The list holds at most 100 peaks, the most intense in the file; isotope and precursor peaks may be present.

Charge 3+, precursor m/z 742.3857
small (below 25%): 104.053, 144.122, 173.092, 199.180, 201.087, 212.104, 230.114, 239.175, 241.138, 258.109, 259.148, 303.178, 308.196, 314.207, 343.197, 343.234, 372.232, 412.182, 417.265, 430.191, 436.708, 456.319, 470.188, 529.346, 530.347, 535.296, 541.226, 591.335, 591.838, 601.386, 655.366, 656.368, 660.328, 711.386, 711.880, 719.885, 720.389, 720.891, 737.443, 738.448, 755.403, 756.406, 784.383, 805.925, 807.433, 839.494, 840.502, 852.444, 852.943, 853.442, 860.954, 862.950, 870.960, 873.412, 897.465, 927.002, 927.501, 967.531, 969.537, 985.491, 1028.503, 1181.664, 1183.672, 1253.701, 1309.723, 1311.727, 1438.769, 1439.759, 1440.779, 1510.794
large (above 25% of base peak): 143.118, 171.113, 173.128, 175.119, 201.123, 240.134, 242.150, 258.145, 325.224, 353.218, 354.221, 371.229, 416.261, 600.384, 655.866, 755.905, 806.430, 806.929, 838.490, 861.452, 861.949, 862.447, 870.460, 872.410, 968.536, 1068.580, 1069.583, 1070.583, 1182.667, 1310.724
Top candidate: EAAAQAEIIMVLLPDEQQQK
Chance of being right: 90%
Molecular formula: C96H161N25O33S
Calculated mass: 2224.1409 Da
Backbone bonds with an ion: 7 of 19
From protein: Ketol-acid reductoisomerase (NADP(+)) (ilvC, P37253)
Residues: 68-87
Observed mass: 2224.135 Da
Stretches of unproven order: E1-A2, A3-I8, V11-L12, P14-D15, E16-K20
Peaks accounted for: 104.053 [Imm-M], 173.092 [a2], 201.087 [b2], 258.145 [y2-NH3], 259.148 [y2-NH3 isotope], 436.708 [y7 2+], 660.328 [y5], 784.383 [b8], 872.410 [y7], 873.412 [y7 isotope], 897.465 [b9], 985.491 [y8], 1028.503 [b10]

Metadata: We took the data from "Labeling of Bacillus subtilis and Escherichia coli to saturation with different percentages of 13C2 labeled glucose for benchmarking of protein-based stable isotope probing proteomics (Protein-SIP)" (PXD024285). Organisms in this study: Escherichia coli and Bacillus subtilis subsp. subtilis 6051-HGW. Sample details: strain: ATCC 6051; material: cells; medium: Bacillus minimal medium with glucose; treatment: glucose-2-13C labeling; dose: 0% 13C2 glucose (natural abundance). The digesting enzyme was trypsin. MS/MS on Q Exactive Plus, fragmentation by HCD.